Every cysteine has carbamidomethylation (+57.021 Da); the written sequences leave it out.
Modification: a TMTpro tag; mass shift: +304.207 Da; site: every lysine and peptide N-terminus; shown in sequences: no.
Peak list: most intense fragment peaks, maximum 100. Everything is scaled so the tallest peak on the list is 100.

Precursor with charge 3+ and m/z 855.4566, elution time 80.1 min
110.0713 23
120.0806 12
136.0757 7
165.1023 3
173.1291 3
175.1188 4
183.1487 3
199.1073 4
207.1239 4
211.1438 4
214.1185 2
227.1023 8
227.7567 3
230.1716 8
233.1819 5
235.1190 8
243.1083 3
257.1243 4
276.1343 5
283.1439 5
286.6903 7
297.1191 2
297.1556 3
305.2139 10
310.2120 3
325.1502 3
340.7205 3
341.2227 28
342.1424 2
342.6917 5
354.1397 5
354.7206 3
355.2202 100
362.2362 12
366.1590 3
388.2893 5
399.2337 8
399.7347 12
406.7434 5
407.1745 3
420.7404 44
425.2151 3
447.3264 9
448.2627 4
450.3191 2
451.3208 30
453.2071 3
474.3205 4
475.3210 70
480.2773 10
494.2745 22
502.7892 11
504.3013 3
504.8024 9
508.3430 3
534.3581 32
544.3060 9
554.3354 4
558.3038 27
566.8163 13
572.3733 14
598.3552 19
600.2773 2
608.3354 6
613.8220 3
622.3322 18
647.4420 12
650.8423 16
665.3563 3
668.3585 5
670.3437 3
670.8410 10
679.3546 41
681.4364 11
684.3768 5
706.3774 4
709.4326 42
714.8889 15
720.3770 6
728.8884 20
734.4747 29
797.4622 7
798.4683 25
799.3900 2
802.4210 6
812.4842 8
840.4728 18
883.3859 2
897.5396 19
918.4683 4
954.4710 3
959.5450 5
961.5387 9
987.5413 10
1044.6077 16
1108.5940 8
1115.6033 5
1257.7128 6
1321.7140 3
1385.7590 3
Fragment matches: 355.22 b4++, 475.32 b2, 420.74 b5++, 709.43 b4, 679.35 b10++, 534.36 y2-CH4SO, 451.32 y1, 734.47 y4-CH4SO, 558.30 b7++, 798.47 y4, 110.07 imm H, 494.27 b6++, 728.89 b11++, 598.36 y2, 897.54 y5-CH4SO, 622.33 b8++, 840.47 b5, 650.84 b9++, 1044.61 y6-CH4SO, 572.37 b3, 647.44 y3-CH4SO, 362.24 b1, 120.08 imm F, 681.44 a4, 987.54 b6, 305.21 intact tag, 670.84 b10-NH3++, 961.54 y5, 447.33 a2, 1108.59 y6, 235.12 PH internal, 136.08 imm Y, 720.38 b11-NH3++, 1257.71 y9-CH4SO, 802.42 b12++, 276.13 FQ internal, 959.55 a6, 1115.60 b7, 257.12 QQ internal, 207.12 PH-CO internal, 211.14 LP internal, 918.47 b14-H2O++, 366.16 PHM internal, 613.82 b8-NH3++, 670.34 b10-H2O++, 1321.71 y9, 183.15 LP-CO internal, 243.11 QGG internal, 407.17 MFQ internal, 214.12 GGV internal
Possible sequences:
* GLPHMFQQGGVFYSIM[Oxidation]K [99%]
Modifications: oxidation on M16
Chemical formula: C106[13C]14H184N24[15N]4O29S2
Precursor error: -3.8 ppm
Explained intensity: 75%
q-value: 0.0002
Source protein: Deubiquitinating protein VCPIP1 (VCPIP1, Q96JH7)
Protein positions: 913-929
Species: Homo sapiens
Precursor neutral mass: 2563.348 Da

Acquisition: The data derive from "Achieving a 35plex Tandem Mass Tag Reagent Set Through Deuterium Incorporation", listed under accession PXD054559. The sample is from Homo sapiens. Proteins were subjected to digestion with trypsin. MS/MS fragmentation: HCD.